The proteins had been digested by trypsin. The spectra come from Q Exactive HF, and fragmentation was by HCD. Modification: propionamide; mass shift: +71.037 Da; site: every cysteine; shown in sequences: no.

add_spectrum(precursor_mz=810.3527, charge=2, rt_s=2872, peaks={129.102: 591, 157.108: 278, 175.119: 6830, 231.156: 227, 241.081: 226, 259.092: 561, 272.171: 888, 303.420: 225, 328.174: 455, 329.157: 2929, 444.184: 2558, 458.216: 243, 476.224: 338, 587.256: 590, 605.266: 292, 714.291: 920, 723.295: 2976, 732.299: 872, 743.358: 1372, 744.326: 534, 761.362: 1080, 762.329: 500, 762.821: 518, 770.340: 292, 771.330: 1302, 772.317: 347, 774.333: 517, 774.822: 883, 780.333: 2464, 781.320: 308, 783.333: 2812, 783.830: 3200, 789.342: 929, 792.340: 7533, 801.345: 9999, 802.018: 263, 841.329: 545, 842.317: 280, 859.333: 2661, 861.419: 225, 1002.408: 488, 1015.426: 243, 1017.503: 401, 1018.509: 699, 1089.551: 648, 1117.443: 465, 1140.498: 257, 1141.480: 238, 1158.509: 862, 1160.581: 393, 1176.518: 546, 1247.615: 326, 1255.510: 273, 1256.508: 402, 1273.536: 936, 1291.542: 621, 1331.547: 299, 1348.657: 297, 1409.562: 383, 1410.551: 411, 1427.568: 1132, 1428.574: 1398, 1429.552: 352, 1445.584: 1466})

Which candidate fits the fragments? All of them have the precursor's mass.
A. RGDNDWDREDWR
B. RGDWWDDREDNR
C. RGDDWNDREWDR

RGDDWNDREWDR, choice C. Compare the matched b and y ions: 11 for A, 7 for B and 13 for C.

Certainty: 99%
Fragment annotation: 157.108 y1-H2O, 175.119 y1, 329.157 b3, 444.184 b4, 458.216 y3-H2O, 476.224 y3, 587.256 y4-H2O, 605.266 y4, 714.291 b11-H2O 2+, 723.295 b11 2+, 732.299 y11 2+, 743.358 y5-H2O, 761.362 y5, 801.345 parent-H2O 2+, 841.329 b7-H2O, 859.333 b7, 1015.426 b8, 1158.509 y8-H2O, 1176.518 y8, 1273.536 y9-H2O, 1291.542 y9, 1427.568 b11-H2O, 1428.574 b11-H2O iso1, 1445.584 b11